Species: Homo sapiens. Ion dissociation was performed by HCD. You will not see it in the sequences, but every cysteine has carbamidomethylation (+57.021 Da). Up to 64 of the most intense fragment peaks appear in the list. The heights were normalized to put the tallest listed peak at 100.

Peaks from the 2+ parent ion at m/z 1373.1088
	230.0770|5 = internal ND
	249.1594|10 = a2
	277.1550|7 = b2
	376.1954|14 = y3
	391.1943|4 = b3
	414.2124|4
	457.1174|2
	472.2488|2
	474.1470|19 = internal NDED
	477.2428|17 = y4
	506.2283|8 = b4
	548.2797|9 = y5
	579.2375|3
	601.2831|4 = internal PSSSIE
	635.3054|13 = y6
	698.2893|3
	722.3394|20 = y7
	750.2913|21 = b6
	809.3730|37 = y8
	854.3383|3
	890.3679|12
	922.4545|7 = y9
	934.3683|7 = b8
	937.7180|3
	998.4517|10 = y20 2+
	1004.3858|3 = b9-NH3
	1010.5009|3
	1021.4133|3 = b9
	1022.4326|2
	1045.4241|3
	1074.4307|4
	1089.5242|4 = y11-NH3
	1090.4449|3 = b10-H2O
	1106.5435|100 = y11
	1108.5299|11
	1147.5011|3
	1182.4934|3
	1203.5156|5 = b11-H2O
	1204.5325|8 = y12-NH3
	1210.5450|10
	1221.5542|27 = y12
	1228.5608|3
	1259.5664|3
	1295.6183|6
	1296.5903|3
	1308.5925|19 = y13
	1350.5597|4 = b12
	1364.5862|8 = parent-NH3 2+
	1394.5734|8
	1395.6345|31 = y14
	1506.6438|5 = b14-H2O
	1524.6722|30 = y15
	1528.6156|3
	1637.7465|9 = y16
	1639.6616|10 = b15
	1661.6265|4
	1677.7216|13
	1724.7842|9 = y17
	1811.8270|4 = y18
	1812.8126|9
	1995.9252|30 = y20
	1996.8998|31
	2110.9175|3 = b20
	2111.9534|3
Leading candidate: YINDEDPSSSIESSDPSLSSSATSNR (prob. 99%)
Theoretical neutral mass: 2744.1897 Da | Share of listed intensity explained: 77% | Species: Homo sapiens | Order not fixed by the main ion series: Y1-I2, E5-D6, P7-S8, P16-S17, S24-R26